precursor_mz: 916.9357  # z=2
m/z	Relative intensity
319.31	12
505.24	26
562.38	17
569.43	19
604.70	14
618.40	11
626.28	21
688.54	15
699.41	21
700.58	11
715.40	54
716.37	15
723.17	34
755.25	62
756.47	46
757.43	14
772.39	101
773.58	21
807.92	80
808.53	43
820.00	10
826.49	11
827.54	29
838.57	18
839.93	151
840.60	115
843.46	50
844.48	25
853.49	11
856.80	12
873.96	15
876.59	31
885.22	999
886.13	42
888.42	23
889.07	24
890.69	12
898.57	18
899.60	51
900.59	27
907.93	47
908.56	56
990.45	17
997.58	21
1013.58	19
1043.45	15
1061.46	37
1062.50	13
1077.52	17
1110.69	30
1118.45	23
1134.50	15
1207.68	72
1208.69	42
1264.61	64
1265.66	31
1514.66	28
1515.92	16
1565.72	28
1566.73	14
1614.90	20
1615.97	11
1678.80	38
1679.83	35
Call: GPP(+15.99)GPM(+15.99)GPPGLAGPP(+15.99)GESGR (prob. 0.55) / GPP(+15.99)GP(+15.99)MGPPGLAGPP(+15.99)GESGR (prob. 0.15) / GPPGP(+15.99)M(+15.99)GPPGLAGPP(+15.99)GESGR (prob. 0.15) / GPP(+15.99)GPM(+15.99)GPPGLAGP(+15.99)PGESGR (prob. 0.10)
Organism: Homo sapiens; Measured neutral mass: 1831.857 Da
Fragment assignments under the best match: 505.24: y5; 715.40: y7; 772.39: y8; 843.46: y9; 1110.69: y12; 1207.68: y13; 1264.61: y14; 1565.72: y17; 1678.80: y18; 839.93: y18(2+); 888.42: y19(2+); 626.28: b7; 990.45: b11; 1061.46: b12; 1118.45: b13; 1514.66: b17; 907.93: p-H2O(2+); 716.37: y7 M+1; 773.58: y8 M+1; 844.48: y9 M+1; 1062.50: b12 M+1; 1208.69: y13 M+1; 1265.66: y14 M+1; 1566.73: y17 M+1; 1679.83: y18 M+1

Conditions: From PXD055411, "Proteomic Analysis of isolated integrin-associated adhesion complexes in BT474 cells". Sample organism: Homo sapiens. Recorded for this sample: strain: BT474; material: isolated integrin-associated adhesion complexes. MS used: LTQ FT. Fragment masses are of low resolution, good to about 0.5 m/z.